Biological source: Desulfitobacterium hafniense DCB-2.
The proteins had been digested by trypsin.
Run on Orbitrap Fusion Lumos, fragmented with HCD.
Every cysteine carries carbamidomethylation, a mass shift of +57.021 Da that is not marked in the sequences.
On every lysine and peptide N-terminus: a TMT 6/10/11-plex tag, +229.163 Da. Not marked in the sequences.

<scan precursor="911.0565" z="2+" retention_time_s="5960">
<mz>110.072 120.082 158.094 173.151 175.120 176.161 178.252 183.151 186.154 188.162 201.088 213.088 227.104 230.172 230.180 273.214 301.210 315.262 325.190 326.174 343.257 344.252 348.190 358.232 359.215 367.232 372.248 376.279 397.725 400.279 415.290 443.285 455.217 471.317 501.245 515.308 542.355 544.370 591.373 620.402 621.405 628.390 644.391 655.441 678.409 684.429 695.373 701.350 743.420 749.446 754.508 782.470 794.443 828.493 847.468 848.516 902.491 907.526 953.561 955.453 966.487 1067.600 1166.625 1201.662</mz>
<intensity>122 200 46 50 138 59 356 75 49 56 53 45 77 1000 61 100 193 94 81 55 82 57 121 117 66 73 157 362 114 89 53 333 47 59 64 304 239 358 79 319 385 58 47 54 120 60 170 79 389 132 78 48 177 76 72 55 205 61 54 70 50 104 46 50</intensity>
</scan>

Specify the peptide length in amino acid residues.
13 residues long.

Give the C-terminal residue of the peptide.
Residue: lysine (K).

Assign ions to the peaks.
230.172 = whole tag, 273.214 = a1, 301.210 = b1, 325.190 = int PIN, 326.174 = int IDP, 376.279 = y1, 400.279 = b2, 515.308 = b3, 544.370 = y3, 628.390 = b4, 743.420 = b5, 754.508 = y5, 953.561 = b7, 1067.600 = b8

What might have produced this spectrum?
AVDIDPINPIPAK [99%]